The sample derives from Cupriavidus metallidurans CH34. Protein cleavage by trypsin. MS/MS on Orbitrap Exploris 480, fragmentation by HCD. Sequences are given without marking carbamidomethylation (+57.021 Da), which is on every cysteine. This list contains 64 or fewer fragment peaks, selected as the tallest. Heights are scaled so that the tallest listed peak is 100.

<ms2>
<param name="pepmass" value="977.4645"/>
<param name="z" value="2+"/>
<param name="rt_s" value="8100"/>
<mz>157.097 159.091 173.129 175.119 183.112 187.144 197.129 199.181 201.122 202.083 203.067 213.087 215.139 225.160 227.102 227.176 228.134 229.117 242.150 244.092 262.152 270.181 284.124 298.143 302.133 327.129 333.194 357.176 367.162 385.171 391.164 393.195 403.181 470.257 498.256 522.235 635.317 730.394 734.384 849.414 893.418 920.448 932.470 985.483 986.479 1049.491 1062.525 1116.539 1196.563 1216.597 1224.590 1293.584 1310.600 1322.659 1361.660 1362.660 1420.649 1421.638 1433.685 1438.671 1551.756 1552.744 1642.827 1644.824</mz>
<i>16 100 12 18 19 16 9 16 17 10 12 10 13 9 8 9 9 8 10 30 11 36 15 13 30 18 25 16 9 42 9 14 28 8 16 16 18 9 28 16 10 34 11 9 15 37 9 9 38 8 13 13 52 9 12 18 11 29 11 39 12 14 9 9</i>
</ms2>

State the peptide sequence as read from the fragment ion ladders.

The uncharged mass of the precursor at m/z 977.4645 (2+) is 1952.914 Da.

y ladder (C-terminus first), start = water + proton (19.018):
y1 175.119: +156.101 = R
y2 262.152: +87.033 = S
y3 393.195: +131.043 = M
y4 522.235: +129.040 = E
y5 635.317: +113.082 = L/I
y6 734.384: +99.067 = V
y7 849.414: +115.030 = D
y8 920.448: +71.034 = A
y9 1049.491: +129.043 = E
y10 1196.563: +147.072 = F
y11 1310.600: +114.037 = N
y12 1438.671: +128.071 = Q
y13 1551.756: +113.085 = L/I
The gap from the last y ion to the whole peptide (MH+) is 402.17, which corresponds to a stretch that the mass alone does not identify

Beginning at a proton (1.007), read the b ions from the N-terminus:
b2 203.067: +202.060 = tentatively A + M, or D + S, order unknown
b3 302.133: +99.066 = V
b4 403.181: +101.048 = T

Reading, N- to C-terminus: <gap 202.060>VTLQNFEADVLEMSR (unresolved stretches are given as masses). L is written for L/I.

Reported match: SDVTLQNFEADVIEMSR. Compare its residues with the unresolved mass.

SD weighs 202.059, for the gap of 202.060.
Whole peptide: calculated 1952.915 Da, measured 1952.914.

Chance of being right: 99%
Identified fragments: 173.129: int. VT-CO, 175.119: y1, 183.112: int. VT-H2O, 187.144: int. TL-CO, 197.129: int. TL-H2O, 201.122: int. VT, 203.067: b2, 215.139: int. TL, 242.150: int. LQ, 262.152: y2, 284.124: b3-H2O, 302.133: b3, 385.171: b4-H2O, 391.164: int. NFE, 393.195: y3, 403.181: b4, 498.256: b5-H2O, 522.235: y4, 635.317: y5, 734.384: y6, 849.414: y7, 920.448: y8, 1049.491: y9, 1196.563: y10, 1293.584: y11-NH3, 1310.600: y11, 1420.649: y12-H2O, 1421.638: y12-NH3, 1438.671: y12, 1551.756: y13